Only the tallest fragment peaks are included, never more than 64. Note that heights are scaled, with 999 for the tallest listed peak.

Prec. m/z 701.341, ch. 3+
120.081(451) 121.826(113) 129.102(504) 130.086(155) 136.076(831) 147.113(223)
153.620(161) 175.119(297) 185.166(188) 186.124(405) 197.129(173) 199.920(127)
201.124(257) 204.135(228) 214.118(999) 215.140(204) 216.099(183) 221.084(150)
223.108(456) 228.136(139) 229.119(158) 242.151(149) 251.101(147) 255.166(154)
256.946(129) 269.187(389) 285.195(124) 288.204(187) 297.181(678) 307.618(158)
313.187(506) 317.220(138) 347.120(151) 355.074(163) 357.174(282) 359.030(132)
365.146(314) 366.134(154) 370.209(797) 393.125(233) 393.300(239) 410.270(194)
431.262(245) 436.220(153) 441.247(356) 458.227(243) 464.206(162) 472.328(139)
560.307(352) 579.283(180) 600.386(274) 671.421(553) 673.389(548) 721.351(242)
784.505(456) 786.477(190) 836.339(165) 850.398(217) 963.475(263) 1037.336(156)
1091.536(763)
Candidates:
* SYNVIYSDMNEILENIGK (confidence 99%)
Modified residues: none; Monoisotopic mass: 2101.0038 Da; Matched intensity: 29%; Bond coverage: 10 of 17; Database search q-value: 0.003
Explained peaks: 136.076 imm. Y | 673.389 y6 | 129.102 y1-18 | 223.108 a2 | 186.124 y2-18 | 560.307 y5 | 365.146 b3 | 431.262 y4 | 204.135 y2 | 147.113 y1 | 786.477 y7 | 464.206 b4 | 130.086 y1-17 | 436.220 a4 | 251.101 b2 | 317.220 y3

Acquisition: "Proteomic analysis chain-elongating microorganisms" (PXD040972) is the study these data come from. Conditions of this sample: organism: Clostridium kluyveri-dominated enrichment culture; material: cell pellet; medium: mineral medium. Protease for the digest: trypsin. The measurements used Q Exactive as the mass spectrometer and HCD for fragmentation.